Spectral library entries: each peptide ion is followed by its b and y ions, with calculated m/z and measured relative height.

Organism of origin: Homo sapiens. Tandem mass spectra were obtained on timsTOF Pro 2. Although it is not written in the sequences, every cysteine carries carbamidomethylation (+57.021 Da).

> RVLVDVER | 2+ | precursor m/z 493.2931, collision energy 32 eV
	304.162, 34.5 "y2"
	369.261, 27.1 "b3"
	403.230, 100.0 "y3"
	468.329, 21.2 "b4"
	518.257, 27.6 "y4"
	583.356, 54.2 "b5"
	617.325, 25.1 "y5"
	682.425, 52.2 "b6"
	730.409, 46.3 "y6"
	811.467, 46.8 "b7"
	829.478, 52.7 "y7"

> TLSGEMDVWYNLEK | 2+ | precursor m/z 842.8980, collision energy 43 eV
	488.235, 56.2 "b5"
	503.282, 66.3 "y4"
	666.346, 38.2 "y5"
	833.371, 27.0 "b8"
	852.425, 100.0 "y6"
	951.493, 14.6 "y7"
	1066.520, 44.9 "y8"
	1197.561, 61.8 "y9"
	1296.557, 42.7 "b11"
	1383.625, 28.1 "y11"
	1470.657, 47.2 "y12"

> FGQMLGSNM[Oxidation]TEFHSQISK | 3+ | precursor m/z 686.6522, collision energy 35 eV
	234.145, 55.5 "y2"
	333.156, 83.3 "b3"
	350.193, 64.2 "y6 2+"
	464.196, 42.2 "b4"
	475.287, 38.7 "y4"
	562.320, 38.7 "y5"
	577.280, 31.2 "b5"
	612.290, 100.0 "y10 2+"
	669.311, 38.7 "y11 2+"
	699.378, 33.0 "y6"
	712.827, 37.6 "y12 2+"
	741.338, 97.7 "y13 2+"
	797.880, 76.9 "y14 2+"
	846.447, 48.6 "y7"
	856.364, 71.7 "b15 2+"
	863.400, 42.2 "y15 2+"
	927.430, 36.4 "y16 2+"
	955.940, 26.0 "y17 2+"
	956.422, 45.1 "b17 2+"
	975.489, 32.4 "y8"
	1083.460, 34.1 "b10"
	1223.573, 5.2 "y10"
	1359.571, 37.6 "b12"
	1424.647, 5.8 "y12"
	1481.669, 23.1 "y13"

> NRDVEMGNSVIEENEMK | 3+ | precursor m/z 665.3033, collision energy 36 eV
	386.178, 21.4 "b3"
	407.196, 21.4 "y3"
	446.708, 39.7 "y7 2+"
	485.247, 39.1 "b4"
	502.217, 29.0 "b9 2+"
	521.239, 30.3 "y4"
	551.751, 31.2 "b10 2+"
	608.293, 19.9 "b11 2+"
	614.289, 100.0 "b5"
	650.281, 26.8 "y5"
	745.330, 34.7 "b6"
	779.324, 89.0 "y6"
	802.351, 36.0 "b7"
	892.408, 75.7 "y7"
	916.394, 50.1 "b8"
	924.399, 7.9 "b16 2+"
	991.477, 20.8 "y8"
	1003.426, 55.9 "b9"
	1078.509, 14.2 "y9"
	1102.495, 9.1 "b10"
	1192.551, 6.6 "y10"
	1215.579, 6.9 "b11"

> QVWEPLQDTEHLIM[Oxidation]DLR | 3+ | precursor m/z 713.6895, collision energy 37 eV
	228.134, 69.7 "b2"
	288.203, 51.4 "y2"
	521.771, 61.5 "y8 2+"
	629.808, 100.0 "y10 2+"
	663.349, 68.8 "y5"
	776.433, 48.6 "y6"
	798.906, 76.1 "y13 2+"
	863.427, 61.5 "y14 2+"
	1143.583, 47.7 "y9"
	1596.805, 8.3 "y13"

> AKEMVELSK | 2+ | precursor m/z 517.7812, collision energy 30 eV
	329.182, 100.0 "b3"
	476.271, 45.7 "y4"
	559.291, 27.8 "b5"
	575.340, 62.9 "y5"
	706.380, 41.4 "y6"
	835.423, 46.3 "y7"
	888.450, 30.9 "b8"
	963.518, 41.4 "y8"

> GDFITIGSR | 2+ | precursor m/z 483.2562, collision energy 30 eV
	319.172, 36.7 "y3"
	320.124, 50.6 "b3"
	432.257, 54.8 "y4"
	433.208, 53.0 "b4"
	533.304, 100.0 "y5"
	534.256, 41.0 "b5"
	646.388, 57.2 "y6"
	793.457, 48.8 "y7"

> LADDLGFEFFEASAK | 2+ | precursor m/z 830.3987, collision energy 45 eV
	376.219, 30.2 "y4"
	415.182, 100.0 "b4"
	528.266, 34.6 "b5"
	652.330, 63.2 "y6"
	732.356, 33.8 "b7"
	799.398, 36.0 "y7"
	861.399, 44.1 "b8"
	928.441, 51.5 "y8"
	1075.510, 33.8 "y9"
	1132.531, 68.4 "y10"
	1245.615, 31.6 "y11"
	1360.642, 30.2 "y12"
	1475.669, 30.9 "y13"

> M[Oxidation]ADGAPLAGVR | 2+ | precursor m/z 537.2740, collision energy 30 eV
	219.080, 33.5 "b2"
	334.107, 42.5 "b3"
	391.128, 43.1 "b4"
	402.246, 40.7 "y4"
	462.165, 39.5 "b5"
	515.330, 31.1 "y5"
	559.218, 100.0 "b6"
	612.383, 78.5 "y6"
	672.302, 29.3 "b7"
	683.420, 33.5 "y7"
	740.441, 12.0 "y8"
	855.468, 33.5 "y9"
	926.505, 31.1 "y10"